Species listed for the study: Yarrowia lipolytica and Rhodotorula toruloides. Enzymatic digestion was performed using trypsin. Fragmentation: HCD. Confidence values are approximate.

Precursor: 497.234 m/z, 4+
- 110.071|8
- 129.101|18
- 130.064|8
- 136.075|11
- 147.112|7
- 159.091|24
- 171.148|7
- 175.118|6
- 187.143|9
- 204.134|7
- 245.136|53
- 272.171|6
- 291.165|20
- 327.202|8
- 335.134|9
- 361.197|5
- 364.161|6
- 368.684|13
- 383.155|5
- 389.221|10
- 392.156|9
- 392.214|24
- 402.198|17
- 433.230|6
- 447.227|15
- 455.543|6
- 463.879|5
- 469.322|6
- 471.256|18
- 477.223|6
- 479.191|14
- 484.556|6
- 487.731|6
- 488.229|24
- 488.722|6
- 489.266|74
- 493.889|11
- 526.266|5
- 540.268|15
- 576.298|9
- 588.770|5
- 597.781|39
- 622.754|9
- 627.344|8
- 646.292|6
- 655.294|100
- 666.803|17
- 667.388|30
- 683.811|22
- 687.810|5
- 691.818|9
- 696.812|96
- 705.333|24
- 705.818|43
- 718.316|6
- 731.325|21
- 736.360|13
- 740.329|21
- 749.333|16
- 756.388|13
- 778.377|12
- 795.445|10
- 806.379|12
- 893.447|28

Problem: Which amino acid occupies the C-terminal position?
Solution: Lysine, K.

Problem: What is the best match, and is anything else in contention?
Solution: IRVEEEHWDDTSPTSGK - confident

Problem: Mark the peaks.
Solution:
y_1: 147.11
y_2: 204.13
y_3: 291.17
y_4: 392.21
y_5: 489.27
y_5²⁺: 245.14
y_6: 576.30
b_5: 627.34
b_6: 756.39
b_7: 893.45
b_7²⁺: 447.23
b_8²⁺: 540.27
b_9²⁺: 597.78
b_10²⁺: 655.29
b_11²⁺: 705.82
b_12²⁺: 749.33
y_1-H2O: 129.10
y_5-H2O: 471.26
b_9-H2O²⁺: 588.77
b_10-H2O²⁺: 646.29
b_11-H2O²⁺: 696.81
b_12-H2O²⁺: 740.33
H immonium: 110.07
W immonium: 159.09

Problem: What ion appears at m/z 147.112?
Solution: m/z: 147.112 | Ion: y_1 | Description: the last residue (K), charge 1+

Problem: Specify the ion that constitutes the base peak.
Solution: Peak m/z 655.294 -> b_10²⁺: the first 10 residues (IRVEEEHWDD), charge 2+.